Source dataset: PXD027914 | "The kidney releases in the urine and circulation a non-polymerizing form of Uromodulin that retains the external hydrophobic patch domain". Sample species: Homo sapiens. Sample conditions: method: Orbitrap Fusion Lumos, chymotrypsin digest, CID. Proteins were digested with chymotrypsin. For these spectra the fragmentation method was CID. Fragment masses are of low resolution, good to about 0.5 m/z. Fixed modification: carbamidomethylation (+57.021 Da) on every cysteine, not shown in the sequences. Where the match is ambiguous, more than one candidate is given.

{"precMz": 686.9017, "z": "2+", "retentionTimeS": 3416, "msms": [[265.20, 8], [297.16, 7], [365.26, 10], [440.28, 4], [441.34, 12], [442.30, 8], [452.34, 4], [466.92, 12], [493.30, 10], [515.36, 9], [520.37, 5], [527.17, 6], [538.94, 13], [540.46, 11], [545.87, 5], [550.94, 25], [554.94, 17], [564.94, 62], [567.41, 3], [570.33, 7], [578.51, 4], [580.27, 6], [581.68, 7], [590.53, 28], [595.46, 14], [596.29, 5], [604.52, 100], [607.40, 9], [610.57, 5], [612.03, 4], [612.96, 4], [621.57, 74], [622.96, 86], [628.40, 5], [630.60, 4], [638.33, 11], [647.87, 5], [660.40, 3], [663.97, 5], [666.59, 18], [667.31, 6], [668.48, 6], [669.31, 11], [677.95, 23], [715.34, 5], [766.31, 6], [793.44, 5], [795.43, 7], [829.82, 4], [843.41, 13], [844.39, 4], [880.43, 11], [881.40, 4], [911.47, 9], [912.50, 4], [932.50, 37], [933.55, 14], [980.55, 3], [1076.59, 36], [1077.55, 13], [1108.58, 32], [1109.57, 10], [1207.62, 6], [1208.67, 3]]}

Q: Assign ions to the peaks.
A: 441.34 = y4, 578.51 = y5, 630.60 = y11++, 440.28 = b4, 666.59 = b6, 795.43 = b7, 932.50 = b8, 466.92 = b8++, 515.36 = b9++, 564.94 = b10++, 520.37 = b5-NH3, 638.33 = a6, 621.57 = b11++ or y11-H2O++, 677.95 = p-H2O++

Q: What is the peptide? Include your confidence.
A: LRVAPEEHPVLL
How sure: 99%

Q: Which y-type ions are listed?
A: y4, y5 and y11.

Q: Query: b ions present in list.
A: b4, b6, b7, b8, b9 and b10.